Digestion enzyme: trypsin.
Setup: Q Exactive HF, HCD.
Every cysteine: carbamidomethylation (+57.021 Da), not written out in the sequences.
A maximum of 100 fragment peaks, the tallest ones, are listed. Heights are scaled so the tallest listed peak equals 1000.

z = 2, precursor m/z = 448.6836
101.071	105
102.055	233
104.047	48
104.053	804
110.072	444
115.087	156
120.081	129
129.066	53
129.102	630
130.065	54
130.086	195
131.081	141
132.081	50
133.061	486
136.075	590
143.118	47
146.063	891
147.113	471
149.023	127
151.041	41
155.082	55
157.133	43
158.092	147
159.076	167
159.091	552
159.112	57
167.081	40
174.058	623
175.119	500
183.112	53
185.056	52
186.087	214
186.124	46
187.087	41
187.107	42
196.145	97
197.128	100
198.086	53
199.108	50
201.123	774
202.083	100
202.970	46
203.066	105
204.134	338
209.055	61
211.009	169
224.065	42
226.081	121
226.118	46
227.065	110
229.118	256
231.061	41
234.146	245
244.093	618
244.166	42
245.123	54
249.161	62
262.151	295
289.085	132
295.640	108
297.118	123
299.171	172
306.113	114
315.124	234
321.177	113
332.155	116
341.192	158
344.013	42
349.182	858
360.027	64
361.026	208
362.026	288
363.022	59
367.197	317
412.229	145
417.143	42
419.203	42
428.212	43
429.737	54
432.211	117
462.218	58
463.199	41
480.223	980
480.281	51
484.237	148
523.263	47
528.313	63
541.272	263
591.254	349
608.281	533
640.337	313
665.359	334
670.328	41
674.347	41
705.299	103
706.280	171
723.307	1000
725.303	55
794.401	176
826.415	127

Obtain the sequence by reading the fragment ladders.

Precursor m/z 448.6836, charge 2+, neutral mass 895.353 Da.

Start at 19.018 (water plus a proton) and follow the y series from the C-terminus:
y1 175.119: +156.101 = R
y2 262.151: +87.032 = S
y3 349.182: +87.031 = S
y4 480.223: +131.041 = M
y5 608.281: +128.058 = Q
y6 723.307: +115.026 = D
Whole peptide (MH+) minus the last y ion: 173.05 = M with the terminal +42.01

b series | from N-terminus | start H+ (1.007):
b1 174.058: +173.051 = M with the terminal +42.01
b2 289.085: +115.027 = D
b3 417.143: +128.058 = Q

matched_peptide = (+42.01)-MDQMSSR; calculated_mass = 895.353 Da.

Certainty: confident, 99%
Interpreted peaks: [(175.119, "y1"), (262.151, "y2"), (349.182, "y3"), (480.223, "y4"), (608.281, "y5"), (723.307, "y6"), (174.058, "b1"), (289.085, "b2"), (417.143, "b3"), (158.092, "y1-NH3"), (245.123, "y2-NH3"), (332.155, "y3-NH3"), (463.199, "y4-NH3"), (591.254, "y5-NH3"), (295.640, "y5-H2O(2+)"), (705.299, "y6-H2O"), (706.280, "y6-NH3"), (146.063, "a1"), (306.113, "int(MSS)"), (101.071, "imm Q"), (104.053, "imm M")]
Likely interfering peptide: ASNGDAWVEAHGK, charge 3, m/z 447.88; its peaks: y1 147.113, b2 159.076, y2 204.134, y3 341.192, y4 412.229, y5 541.272, y6 640.337, y7 826.415